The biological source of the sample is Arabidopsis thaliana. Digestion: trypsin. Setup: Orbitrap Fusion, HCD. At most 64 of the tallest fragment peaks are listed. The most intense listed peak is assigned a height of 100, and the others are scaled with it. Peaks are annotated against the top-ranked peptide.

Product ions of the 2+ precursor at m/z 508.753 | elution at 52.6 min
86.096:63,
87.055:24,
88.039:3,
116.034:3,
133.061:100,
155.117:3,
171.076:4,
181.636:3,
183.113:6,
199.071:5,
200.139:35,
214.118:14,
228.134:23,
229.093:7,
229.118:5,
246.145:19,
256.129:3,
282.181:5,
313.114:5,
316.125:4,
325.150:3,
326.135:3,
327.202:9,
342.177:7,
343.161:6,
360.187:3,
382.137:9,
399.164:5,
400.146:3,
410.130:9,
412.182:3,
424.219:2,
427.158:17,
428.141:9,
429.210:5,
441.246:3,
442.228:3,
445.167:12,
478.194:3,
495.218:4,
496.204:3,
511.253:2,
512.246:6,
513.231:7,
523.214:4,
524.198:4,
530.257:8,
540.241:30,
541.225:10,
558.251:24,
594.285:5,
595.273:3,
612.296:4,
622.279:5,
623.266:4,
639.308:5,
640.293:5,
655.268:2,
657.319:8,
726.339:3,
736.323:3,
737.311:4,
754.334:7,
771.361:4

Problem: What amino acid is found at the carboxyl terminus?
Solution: That is asparagine (N).

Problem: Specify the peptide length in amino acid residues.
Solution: 9 residues.

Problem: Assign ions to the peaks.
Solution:
ion	m/z
imm(L/I)	86.096
imm(N)	87.055
y1-NH3	116.034
y1	133.061
b2-H2O	199.071
int VN	214.118
y2-H2O	228.134
int NN	229.093
y2-NH3	229.118
y2	246.145
b3-H2O	313.114
int SNN	316.125
int NLV	327.202
y3-H2O	342.177
y3-NH3	343.161
y3	360.187
b4-H2O	427.158
b4-NH3	428.141
int SNNL	429.210
y4-H2O	441.246
y4-NH3	442.228
b4	445.167
a5	530.257
b5-H2O	540.241
b5-NH3	541.225
b5	558.251
b6-H2O	639.308
b6-NH3	640.293
b6	657.319
b7-NH3	754.334
b7	771.361

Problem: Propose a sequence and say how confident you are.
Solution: {"ESNNLVNIN": "99%"}

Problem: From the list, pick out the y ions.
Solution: y1, y2 and y3.

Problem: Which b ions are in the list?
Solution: b4, b5, b6 and b7.

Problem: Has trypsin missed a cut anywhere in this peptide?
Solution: No.

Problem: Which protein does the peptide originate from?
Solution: Large ribosomal subunit protein eL28y (RPL28C, Q9M0E2), residues 36 to 44 (shared; other genes: 1).